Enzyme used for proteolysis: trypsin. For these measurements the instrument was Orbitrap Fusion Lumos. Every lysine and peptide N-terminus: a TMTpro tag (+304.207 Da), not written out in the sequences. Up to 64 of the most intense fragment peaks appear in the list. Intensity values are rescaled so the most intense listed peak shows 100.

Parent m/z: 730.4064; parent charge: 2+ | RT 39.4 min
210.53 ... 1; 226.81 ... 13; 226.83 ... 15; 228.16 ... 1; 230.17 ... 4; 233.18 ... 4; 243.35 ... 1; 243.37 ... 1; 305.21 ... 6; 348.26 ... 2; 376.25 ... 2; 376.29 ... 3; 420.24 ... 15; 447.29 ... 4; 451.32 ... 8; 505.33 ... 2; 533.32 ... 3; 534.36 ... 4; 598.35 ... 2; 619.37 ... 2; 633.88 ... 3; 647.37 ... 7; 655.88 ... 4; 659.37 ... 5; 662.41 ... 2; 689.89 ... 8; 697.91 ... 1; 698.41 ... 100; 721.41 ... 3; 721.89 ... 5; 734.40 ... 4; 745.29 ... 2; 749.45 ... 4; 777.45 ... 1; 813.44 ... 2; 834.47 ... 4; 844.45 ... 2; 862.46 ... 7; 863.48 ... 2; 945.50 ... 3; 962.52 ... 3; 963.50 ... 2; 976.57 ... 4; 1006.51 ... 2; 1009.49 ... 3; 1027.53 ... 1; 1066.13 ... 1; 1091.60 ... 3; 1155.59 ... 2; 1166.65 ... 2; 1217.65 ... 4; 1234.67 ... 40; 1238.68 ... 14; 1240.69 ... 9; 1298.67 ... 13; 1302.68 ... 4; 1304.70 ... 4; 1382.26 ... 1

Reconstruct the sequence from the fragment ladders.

The uncharged mass of the precursor at m/z 730.4064 (2+) is 1458.798 Da.

y series, reading in from the C-terminus, initial value water plus a proton (19.018):
y1 451.32: +432.30 = K(+304.21)
y2 598.35: +147.03 = M(+15.99)
y4 813.44: +215.09 = tentatively N + T, or Q + S, order unknown
MH+ - last y ion: 646.37 = residues not identified by this step

In the b series, reading runs from the N-terminus and begins at a proton (1.007):
b1 420.24: +419.23 = D with the terminal +304.21
b2 533.32: +113.08 = L/I
b3 647.37: +114.05 = N
b4 734.40: +87.03 = S
b5 862.46: +128.06 = Q
b6 1009.49: +147.03 = M(+15.99)
The last b ion falls 432.30 short of MH+ minus water, which corresponds to K(+304.21)

The assignment is DLNSQM(ox)K, and calculation gives its mass as 1458.800 Da. The masses do not tell L from I, so that choice is not read from the ladders.

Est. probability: 0.99
Peak assignments: 305.21 is intact tag | 420.24 is b1 | 451.32 is y1 | 505.33 is a2 | 533.32 is b2 | 534.36 is y2-CH4SO | 598.35 is y2 | 619.37 is a3 | 647.37 is b3 | 698.41 is prec-CH4SO++ | 721.41 is prec-H2O++ | 721.89 is prec-NH3++ | 734.40 is b4 | 749.45 is y4-CH4SO | 813.44 is y4 | 834.47 is a5 | 844.45 is b5-H2O | 862.46 is b5 | 945.50 is b6-CH4SO | 976.57 is y6-CH4SO | 1009.49 is b6